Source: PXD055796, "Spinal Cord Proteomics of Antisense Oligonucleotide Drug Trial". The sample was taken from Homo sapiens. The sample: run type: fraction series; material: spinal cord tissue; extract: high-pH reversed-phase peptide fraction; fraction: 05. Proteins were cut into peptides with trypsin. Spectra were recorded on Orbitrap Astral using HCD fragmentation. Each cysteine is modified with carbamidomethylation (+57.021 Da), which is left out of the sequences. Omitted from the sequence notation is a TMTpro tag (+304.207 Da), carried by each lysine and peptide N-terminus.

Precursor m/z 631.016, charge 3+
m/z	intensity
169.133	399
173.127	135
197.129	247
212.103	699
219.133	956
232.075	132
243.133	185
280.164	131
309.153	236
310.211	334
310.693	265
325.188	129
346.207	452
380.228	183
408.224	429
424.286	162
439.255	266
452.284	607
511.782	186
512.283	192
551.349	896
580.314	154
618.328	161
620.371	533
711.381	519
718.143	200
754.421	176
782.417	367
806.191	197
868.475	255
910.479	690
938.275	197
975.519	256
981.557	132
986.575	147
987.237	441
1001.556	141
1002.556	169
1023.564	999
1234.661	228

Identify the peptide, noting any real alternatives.
FVCAQLPNPVLESI
Confidence: 99%

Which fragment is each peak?
169.133 = internal PV-CO; 197.129 = internal PV; 212.103 = internal PN; 219.133 = y2; 232.075 = internal CA; 243.133 = internal LE; 309.153 = internal PNP; 310.211 = internal PVL; 325.188 = internal LPN; 408.224 = internal PNPV; 424.286 = a1; 439.255 = internal PVLE; 452.284 = b1; 551.349 = b2; 711.381 = b3; 754.421 = a4; 782.417 = b4; 868.475 = y8; 910.479 = b5; 981.557 = y9; 1023.564 = b6; 1234.661 = b8

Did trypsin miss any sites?
No missed cleavages.

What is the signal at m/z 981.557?
At m/z 981.557: y9, corresponding to the last 9 residues (LPNPVLESI), charge 1+.